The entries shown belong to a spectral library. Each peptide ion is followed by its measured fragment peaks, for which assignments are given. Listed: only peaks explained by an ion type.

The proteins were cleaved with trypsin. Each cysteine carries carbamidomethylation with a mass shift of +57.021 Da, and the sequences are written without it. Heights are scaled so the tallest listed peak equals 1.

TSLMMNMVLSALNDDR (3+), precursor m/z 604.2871
  157.1342: 0.078 (internal AL-CO)
  161.0920: 0.089 (a2+)
  175.1195: 0.240 (y1+)
  185.1288: 0.039 (internal AL)
  189.0873: 0.136 (b2+)
  228.1338: 0.036 (internal LN)
  246.0914: 0.084 (internal MN)
  284.1623: 0.131 (b3-H2O+)
  290.1461: 0.398 (y2+)
  302.1713: 0.084 (b3+)
  377.1310: 0.117 (internal MMN)
  405.1751: 0.121 (y3+)
  502.1909: 0.070 (y4-NH3+)
  519.2172: 0.421 (y4+)
  632.3013: 0.470 (y5+)
  660.2841: 0.037 (b6-H2O+)
  661.2753: 0.110 (b6-NH3+)
  678.2906: 0.128 (b6+)
  703.3369: 0.358 (y6+)
  772.3589: 0.037 (y7-H2O+)
  773.3426: 0.068 (y7-NH3+)
  790.3697: 1.000 (y7+)
  809.3383: 0.219 (b7+)
  903.4531: 0.742 (y8+)
  908.4138: 0.042 (b8+)
  1002.5209: 0.094 (y9+)
How sure: very high, 99%

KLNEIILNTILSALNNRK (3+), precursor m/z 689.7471
  147.1123: 0.038 (y1+)
  198.0868: 0.060 (internal NT-H2O)
  216.0986: 0.091 (internal NT)
  228.1339: 0.105 (internal LN)
  242.1854: 0.041 (b2+)
  311.1721: 0.057 (internal LNT-H2O)
  329.1832: 0.045 (internal LNT)
  357.1758: 0.067 (internal LNE)
  531.3027: 0.104 (y4+)
  644.3882: 0.201 (y5+)
  711.4400: 0.322 (b6+)
  715.4199: 0.250 (y6+)
  802.4520: 1.000 (y7+)
  824.5239: 0.268 (b7+)
  915.5383: 0.940 (y8+)
  938.5713: 0.101 (b8+)
  1021.5993: 0.177 (b9-H2O+)
  1039.6124: 0.288 (b9+)
  1243.7235: 0.076 (y11+)
How sure: very high, 99%

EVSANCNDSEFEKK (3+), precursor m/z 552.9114
  120.0808: 0.118 (imm(F))
  129.1022: 0.520 (y1-H2O+)
  130.0862: 0.282 (y1-NH3+)
  133.0432: 0.060 (imm(C(cam)))
  147.1129: 0.784 (y1+)
  201.1234: 0.753 (a2+)
  211.1081: 0.103 (b2-H2O+)
  275.2072: 0.204 (y2+)
  298.1396: 0.123 (b3-H2O+)
  570.2342: 0.094 (y9-NH3++)
  578.7502: 0.343 (y9++)
  767.3939: 0.266 (y6+)
  882.4193: 0.098 (y7+)
  996.4661: 0.344 (y8+)
  1253.5142: 0.260 (y10-NH3+)
  1270.5388: 1.000 (y10+)
  1341.5740: 0.486 (y11+)
  1428.6090: 0.453 (y12+)
How sure: very high, 99%

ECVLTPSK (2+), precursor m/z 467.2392
  70.0652: 0.212 (imm(P))
  72.0809: 0.483 (imm(V))
  74.0602: 0.046 (imm(T))
  84.0446: 0.193 (imm(E-H2O))
  84.0809: 0.240 (imm(K-NH3))
  86.0965: 0.368 (imm(L/I))
  102.0549: 0.078 (a1+)
  129.1023: 0.221 (y1-H2O+)
  130.0862: 0.058 (y1-NH3+)
  147.1130: 0.140 (y1+)
  185.0918: 0.053 (internal PS)
  234.1459: 0.162 (y2+)
  272.0703: 0.433 (b2-H2O+)
  290.0797: 0.039 (b2+)
  313.1854: 0.068 (y3-H2O+)
  331.1976: 1.000 (y3+)
  371.1390: 0.176 (b3-H2O+)
  414.2301: 0.036 (y4-H2O+)
  432.2439: 0.371 (y4+)
  545.3271: 0.217 (y5+)
  626.3789: 0.060 (y6-H2O+)
  644.3973: 0.195 (y6+)
How sure: very high, 99%